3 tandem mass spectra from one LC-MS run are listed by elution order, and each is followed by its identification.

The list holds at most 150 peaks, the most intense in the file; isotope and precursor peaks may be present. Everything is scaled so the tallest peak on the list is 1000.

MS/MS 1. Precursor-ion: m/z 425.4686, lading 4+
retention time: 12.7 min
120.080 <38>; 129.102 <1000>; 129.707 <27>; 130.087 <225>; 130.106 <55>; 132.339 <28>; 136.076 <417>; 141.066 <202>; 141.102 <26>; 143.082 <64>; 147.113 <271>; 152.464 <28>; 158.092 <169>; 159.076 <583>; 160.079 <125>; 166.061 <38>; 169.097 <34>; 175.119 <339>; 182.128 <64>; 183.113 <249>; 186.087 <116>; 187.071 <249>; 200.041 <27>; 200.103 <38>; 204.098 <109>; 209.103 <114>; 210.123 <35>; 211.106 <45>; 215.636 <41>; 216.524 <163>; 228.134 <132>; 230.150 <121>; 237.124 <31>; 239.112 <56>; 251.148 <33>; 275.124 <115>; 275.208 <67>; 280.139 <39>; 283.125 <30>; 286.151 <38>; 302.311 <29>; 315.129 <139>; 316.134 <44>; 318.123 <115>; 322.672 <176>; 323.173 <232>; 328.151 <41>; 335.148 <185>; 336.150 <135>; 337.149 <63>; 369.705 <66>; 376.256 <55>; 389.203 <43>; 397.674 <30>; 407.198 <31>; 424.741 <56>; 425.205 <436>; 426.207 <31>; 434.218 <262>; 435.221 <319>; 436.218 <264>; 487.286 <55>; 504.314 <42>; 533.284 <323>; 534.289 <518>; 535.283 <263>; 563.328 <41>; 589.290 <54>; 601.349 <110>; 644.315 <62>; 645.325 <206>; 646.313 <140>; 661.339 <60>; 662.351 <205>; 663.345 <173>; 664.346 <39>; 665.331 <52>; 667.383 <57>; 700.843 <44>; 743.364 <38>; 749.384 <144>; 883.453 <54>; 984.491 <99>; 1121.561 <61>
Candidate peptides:
  LNAAAHHTSEYQTKK - 99%
Order not shown by the fragments: L1-N2, A5-H6, S9-E10
Identified fragments: 147.11: y1, 275.21: y2, 376.26: y3, 504.31: y4, 667.38: y5, 883.45: y7, 984.49: y8, 1121.56: y9, 665.33: y11(2+), 700.84: y12(2+), 228.13: b2, 129.10: y1-18, 130.09: y1-17, 487.29: y4-17, 210.12: b2-18, 211.11: b2-17, 136.08: imm(Y), 130.11: y1-18 13C

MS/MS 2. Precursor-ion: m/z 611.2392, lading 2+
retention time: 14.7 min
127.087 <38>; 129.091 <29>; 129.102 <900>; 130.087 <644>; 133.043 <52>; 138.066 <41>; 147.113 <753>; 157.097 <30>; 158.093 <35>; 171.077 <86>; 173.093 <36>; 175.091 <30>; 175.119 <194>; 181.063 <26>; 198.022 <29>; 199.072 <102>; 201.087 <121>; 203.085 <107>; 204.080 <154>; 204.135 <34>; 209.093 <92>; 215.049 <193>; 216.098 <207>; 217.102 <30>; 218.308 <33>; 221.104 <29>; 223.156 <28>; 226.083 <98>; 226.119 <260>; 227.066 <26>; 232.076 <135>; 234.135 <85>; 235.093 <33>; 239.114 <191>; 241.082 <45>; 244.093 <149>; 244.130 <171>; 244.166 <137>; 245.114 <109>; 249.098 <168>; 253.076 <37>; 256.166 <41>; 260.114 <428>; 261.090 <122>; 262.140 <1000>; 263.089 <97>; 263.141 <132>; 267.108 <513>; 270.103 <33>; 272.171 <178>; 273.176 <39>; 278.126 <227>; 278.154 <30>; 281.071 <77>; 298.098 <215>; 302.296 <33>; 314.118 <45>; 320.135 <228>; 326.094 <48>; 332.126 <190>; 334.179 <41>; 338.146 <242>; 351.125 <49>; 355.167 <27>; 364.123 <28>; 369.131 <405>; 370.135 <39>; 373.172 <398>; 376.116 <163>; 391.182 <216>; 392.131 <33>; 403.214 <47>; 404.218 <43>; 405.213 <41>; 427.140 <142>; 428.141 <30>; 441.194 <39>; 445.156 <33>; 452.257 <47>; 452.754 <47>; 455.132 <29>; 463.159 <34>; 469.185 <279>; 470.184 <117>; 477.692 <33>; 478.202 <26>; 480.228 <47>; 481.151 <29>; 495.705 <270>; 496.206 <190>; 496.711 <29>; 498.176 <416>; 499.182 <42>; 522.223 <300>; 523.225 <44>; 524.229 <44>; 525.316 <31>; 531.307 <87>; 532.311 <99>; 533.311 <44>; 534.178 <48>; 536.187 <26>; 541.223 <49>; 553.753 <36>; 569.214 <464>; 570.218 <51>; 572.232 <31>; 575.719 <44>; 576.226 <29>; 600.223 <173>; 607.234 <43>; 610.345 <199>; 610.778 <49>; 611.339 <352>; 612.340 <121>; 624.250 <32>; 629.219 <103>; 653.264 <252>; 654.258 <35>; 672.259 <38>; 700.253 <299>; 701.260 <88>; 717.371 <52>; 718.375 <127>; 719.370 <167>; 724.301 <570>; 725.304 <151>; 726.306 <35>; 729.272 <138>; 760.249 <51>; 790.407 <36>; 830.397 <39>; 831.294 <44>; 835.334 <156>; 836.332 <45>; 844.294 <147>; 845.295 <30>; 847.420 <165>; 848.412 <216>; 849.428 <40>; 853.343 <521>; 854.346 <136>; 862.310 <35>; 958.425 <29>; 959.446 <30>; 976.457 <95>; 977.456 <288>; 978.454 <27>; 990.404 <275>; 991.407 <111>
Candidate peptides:
  AC(+57.02)HEAMMEDK - 99%
Order not shown by the fragments: none
Identified fragments: 147.11: y1, 262.14: y2, 391.18: y3, 522.22: y4, 653.26: y5, 724.30: y6, 853.34: y7, 990.40: y8, 495.71: y8(2+), 575.72: y9(2+), 232.08: b2, 369.13: b3, 498.18: b4, 569.21: b5, 700.25: b6, 831.29: b7, 129.10: y1-18, 130.09: y1-17, 244.13: y2-18, 245.11: y2-17, 373.17: y3-18, 835.33: y7-18, 351.13: b3-18, 204.08: a2, 470.18: a4, 541.22: a5, 672.26: a6, 173.09: internal-EA-28, 175.09: internal-AM-28, 201.09: internal-EA, 203.09: internal-AM, 235.09: internal-MM-28, 239.11: internal-HE-28, 249.10: internal-HE-18, 261.09: internal-ME, 263.09: internal-MM, 267.11: internal-HE, 270.10: internal-C(+57.02)H-28, 298.10: internal-C(+57.02)H, 314.12: internal-EAM-18, 320.14: internal-HEA-18, 332.13: internal-EAM, 338.15: internal-HEA, 376.12: internal-MED, 392.13: internal-MME, 427.14: internal-C(+57.02)HE, 469.19: internal-HEAM, 133.04: imm(C(cam)), 263.14: y2 13C, 370.14: b3 13C, 428.14: internal-C(+57.02)HE 13C, 496.21: y8(2+) 13C, 496.71: y8(2+) 13C2, 499.18: b4 13C, 523.23: y4 13C, 570.22: b5 13C, 576.23: y9(2+) 13C, 701.26: b6 13C, 725.30: y6 13C, 726.31: y6 13C2, 836.33: y7-18 13C, 854.35: y7 13C, 991.41: y8 13C

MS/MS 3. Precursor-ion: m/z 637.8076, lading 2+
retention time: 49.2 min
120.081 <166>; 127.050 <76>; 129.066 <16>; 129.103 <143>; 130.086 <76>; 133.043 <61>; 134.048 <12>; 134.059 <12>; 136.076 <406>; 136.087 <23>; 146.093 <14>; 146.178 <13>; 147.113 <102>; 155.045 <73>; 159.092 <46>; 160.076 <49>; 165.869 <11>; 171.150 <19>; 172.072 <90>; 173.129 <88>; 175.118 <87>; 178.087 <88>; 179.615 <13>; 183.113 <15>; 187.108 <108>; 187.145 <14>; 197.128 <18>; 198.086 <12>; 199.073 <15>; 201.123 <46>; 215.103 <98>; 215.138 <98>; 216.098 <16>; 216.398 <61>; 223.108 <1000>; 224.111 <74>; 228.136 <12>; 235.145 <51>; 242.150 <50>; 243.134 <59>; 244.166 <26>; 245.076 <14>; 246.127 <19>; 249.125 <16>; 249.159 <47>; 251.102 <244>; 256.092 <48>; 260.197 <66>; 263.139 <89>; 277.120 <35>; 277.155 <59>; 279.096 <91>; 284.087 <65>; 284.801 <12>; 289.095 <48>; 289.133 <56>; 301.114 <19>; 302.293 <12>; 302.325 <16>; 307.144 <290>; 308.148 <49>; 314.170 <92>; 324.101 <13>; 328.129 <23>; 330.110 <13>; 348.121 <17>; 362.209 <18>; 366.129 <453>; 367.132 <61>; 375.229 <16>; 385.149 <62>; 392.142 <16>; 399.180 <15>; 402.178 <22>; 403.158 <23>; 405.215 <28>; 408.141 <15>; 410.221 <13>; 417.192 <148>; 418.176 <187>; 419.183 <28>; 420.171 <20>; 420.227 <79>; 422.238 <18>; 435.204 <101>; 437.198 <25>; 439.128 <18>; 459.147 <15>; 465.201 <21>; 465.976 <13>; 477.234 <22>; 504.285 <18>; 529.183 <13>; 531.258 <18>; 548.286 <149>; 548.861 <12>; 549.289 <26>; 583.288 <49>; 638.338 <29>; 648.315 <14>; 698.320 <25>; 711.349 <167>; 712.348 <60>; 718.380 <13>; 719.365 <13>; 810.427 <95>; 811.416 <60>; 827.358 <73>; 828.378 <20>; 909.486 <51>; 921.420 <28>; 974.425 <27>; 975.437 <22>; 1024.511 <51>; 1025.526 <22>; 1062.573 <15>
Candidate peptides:
  SYDVVYLQC(+57.02)K - 99%
Order not shown by the fragments: S1-Y2
Identified fragments: 147.11: y1, 307.14: y2, 435.20: y3, 548.29: y4, 711.35: y5, 909.49: y7, 1024.51: y8, 251.10: b2, 366.13: b3, 465.20: b4, 129.10: y1-18, 130.09: y1-17, 289.13: y2-18, 417.19: y3-18, 418.18: y3-17, 531.26: y4-17, 348.12: b3-18, 223.11: a2, 187.11: internal-DV-28, 215.10: internal-DV, 235.15: internal-VY-28, 242.15: internal-LQ, 249.16: internal-YL-28, 263.14: internal-VY, 277.16: internal-YL, 279.10: internal-YD, 289.10: internal-QC(+57.02), 314.17: internal-DVV, 362.21: internal-VVY, 402.18: internal-LQC(+57.02), 405.22: internal-YLQ, 477.23: internal-YDVV, 504.29: internal-VYLQ, 133.04: imm(C(cam)), 136.08: imm(Y), 134.05: imm(C(cam)) 13C, 224.11: a2 13C, 308.15: y2 13C, 367.13: b3 13C, 419.18: y3-17 13C, 549.29: y4 13C, 712.35: y5 13C

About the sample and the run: The sample under study is from Mus musculus. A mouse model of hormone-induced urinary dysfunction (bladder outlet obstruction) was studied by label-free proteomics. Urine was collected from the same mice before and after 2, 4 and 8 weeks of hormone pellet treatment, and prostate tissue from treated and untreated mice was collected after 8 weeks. Experimental condition: material: prostate; treatment: untreated; time: 8 weeks. The digesting enzyme was trypsin. Instrument: Q Exactive (fragmentation by HCD).